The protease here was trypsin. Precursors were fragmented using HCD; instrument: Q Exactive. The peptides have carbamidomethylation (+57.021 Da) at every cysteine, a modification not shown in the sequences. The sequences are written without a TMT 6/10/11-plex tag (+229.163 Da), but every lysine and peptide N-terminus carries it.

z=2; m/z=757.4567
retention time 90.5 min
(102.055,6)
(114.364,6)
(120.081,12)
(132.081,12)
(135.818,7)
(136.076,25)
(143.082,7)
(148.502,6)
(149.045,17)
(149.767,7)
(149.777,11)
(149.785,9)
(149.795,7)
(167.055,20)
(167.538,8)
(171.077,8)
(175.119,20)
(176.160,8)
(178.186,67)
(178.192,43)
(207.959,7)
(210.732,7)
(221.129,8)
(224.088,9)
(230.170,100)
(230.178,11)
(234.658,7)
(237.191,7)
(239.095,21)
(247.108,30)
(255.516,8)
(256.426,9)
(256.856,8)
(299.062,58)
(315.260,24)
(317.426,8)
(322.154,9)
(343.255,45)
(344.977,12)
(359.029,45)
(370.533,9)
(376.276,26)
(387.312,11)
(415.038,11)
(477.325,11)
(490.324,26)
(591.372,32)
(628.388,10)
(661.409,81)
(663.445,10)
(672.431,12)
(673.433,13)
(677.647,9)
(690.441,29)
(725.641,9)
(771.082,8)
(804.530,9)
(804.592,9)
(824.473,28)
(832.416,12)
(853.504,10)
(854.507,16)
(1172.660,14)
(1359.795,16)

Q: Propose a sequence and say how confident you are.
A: LFTVYPSTK
Confidence: 0.99
Lower-ranked matches: nothing close

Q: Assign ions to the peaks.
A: 120.08 -> immonium F, 136.08 -> immonium Y, 230.17 -> intact tag, 315.26 -> a1, 343.26 -> b1, 376.28 -> y1, 477.33 -> y2, 490.32 -> b2, 591.37 -> b3, 661.41 -> y4, 672.43 -> b4-18, 690.44 -> b4, 824.47 -> y5, 853.50 -> b5

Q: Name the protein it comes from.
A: Hemoglobin subunit mu (HBM, Q6B0K9), residues 32 to 40.

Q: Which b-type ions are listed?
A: b1, b2, b3, b4 and b5.

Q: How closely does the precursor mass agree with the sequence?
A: The theoretical m/z is 757.4552, which gives an error of +2.0 ppm.

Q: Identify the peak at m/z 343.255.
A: The ion b1 gives the peak at m/z 343.255; it corresponds to the first residue (L), charge 1+.